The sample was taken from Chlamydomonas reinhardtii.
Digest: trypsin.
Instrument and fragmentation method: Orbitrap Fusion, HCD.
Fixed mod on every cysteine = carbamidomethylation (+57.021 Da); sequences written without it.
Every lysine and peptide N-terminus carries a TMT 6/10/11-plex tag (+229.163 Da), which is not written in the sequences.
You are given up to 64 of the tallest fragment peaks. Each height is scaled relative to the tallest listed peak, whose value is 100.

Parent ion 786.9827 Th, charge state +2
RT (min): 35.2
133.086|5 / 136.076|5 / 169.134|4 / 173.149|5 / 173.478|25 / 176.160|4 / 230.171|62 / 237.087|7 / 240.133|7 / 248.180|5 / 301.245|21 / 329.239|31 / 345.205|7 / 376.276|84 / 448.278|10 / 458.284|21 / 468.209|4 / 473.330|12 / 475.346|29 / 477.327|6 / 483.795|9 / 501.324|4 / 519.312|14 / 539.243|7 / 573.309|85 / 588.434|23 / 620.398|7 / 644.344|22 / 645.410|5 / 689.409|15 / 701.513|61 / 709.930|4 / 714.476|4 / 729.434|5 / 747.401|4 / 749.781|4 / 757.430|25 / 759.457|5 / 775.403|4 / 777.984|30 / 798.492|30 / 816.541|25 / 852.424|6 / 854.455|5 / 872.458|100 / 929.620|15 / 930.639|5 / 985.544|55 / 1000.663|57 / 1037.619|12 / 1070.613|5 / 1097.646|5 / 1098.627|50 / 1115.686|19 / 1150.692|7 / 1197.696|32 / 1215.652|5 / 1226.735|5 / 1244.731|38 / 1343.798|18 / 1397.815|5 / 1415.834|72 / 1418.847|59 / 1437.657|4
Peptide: VEDALDLLVK, probability 99%
PTMs: only the fixed ones
Formula: C66[13C]8H127N13[15N]2O21
Calculated monoisotopic mass: 1571.9540 Da
Bond coverage: 9 of 9
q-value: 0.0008
Protein match: Protein kinase domain-containing protein (CHLRE_10g431950v5, A0A2K3D9X3)
Order not shown by the fragments: none
Assignments:
b6	872.458
b3	573.309
y1	376.276
intact tag	230.171
y4	701.513
y7	1000.663
b7	985.544
b8	1098.627
y9	1244.731
b9	1197.696
b1	329.239
precursor-H2O^2+	777.984
y2	475.346
y5	816.541
b5	757.430
y3	588.434
b4	644.344
a1	301.245
b2	458.284
y8	1115.686
y6	929.620
a5	729.434
b6-H2O	854.455